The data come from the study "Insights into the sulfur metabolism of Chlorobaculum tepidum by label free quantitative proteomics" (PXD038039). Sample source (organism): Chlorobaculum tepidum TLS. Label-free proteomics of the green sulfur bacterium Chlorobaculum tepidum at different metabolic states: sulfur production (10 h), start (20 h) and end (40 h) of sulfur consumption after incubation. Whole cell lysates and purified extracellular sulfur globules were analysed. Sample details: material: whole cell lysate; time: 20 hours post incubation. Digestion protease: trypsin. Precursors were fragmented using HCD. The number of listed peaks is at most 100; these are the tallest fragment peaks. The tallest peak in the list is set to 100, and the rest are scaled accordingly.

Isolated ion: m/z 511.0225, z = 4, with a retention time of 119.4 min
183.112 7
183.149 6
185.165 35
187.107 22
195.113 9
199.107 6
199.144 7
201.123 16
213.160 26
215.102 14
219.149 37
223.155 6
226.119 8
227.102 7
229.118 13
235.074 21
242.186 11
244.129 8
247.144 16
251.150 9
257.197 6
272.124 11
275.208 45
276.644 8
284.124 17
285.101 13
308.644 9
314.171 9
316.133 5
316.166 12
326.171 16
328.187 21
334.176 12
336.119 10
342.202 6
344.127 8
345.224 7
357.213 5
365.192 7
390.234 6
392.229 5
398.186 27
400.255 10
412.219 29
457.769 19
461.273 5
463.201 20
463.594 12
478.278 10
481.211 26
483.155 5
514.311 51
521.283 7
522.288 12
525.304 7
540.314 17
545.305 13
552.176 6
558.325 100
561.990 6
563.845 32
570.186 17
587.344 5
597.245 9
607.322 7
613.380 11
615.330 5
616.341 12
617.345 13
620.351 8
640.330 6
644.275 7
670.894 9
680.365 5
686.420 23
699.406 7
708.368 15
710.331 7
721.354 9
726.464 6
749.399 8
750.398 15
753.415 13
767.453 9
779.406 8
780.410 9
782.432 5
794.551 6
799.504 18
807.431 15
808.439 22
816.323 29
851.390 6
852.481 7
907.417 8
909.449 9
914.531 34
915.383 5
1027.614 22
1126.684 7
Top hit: FVSM(+15.99)YGDVVLDLKPADKK
Estimated probability: 99%
Chemical formula: C93H149N21O28S
Calculated monoisotopic mass: 2040.0602 Da
Precursor error: +0.4 ppm
Source protein: Pyruvate, phosphate dikinase (ppd, Q8KBV0)
Neutral mass: 2040.061 Da
Order taken from the database: F1-V2
Fragment matches: 275.208 (y(2) +KK); 390.234 (y(3) +D); 461.273 (y(4) +A); 558.325 (y(5) +P); 686.420 (y(6) +K); 799.504 (y(7) +L); 400.255 (y(7)(2+)); 914.531 (y(8) +D); 457.769 (y(8)(2+)); 1027.614 (y(9) +L); 514.311 (y(9)(2+)); 1126.684 (y(10) +V); 563.845 (y(10)(2+)); 613.380 (y(11)(2+) +V); 670.894 (y(12)(2+) +D); 699.406 (y(13)(2+) +G); 247.144 (b(2) +FV); 334.176 (b(3) +S); 481.211 (b(4) +M(+15.99)); 644.275 (b(5) +Y); 816.323 (b(7) +GD); 915.383 (b(8) +V); 257.197 (y(2)-18); 187.107 (y(3)-17(2+)); 540.314 (y(5)-18); 316.166 (b(3)-18); 463.201 (b(4)-18); 851.390 (b(8)-64); 219.149 (a(2)); 185.165 (internal VL-28); 199.144 (internal VV); 201.123 (internal LD-28); 213.160 (internal VL); 215.102 (internal DV); 229.118 (internal LD); 235.074 (internal SM(+15.99)); 242.186 (internal LK); 244.129 (internal DK); 272.124 (internal GDV); 284.124 (internal PAD); 314.171 (internal DVV); 328.187 (internal VLD); 336.119 (internal YGD); 342.202 (internal LDL); 357.213 (internal DLK); 412.219 (internal KPAD); 483.155 (internal M(+15.99)YGD)
Probably mixed in: HLAAGAVEYAAELGR (3+, m/z 509.94): 251.150 (b(2)); 345.224 (y(3)); 521.283 (b(6)); 545.305 (y(5)); 616.341 (y(6)); 620.351 (b(7)); 749.399 (b(8)); 779.406 (y(7))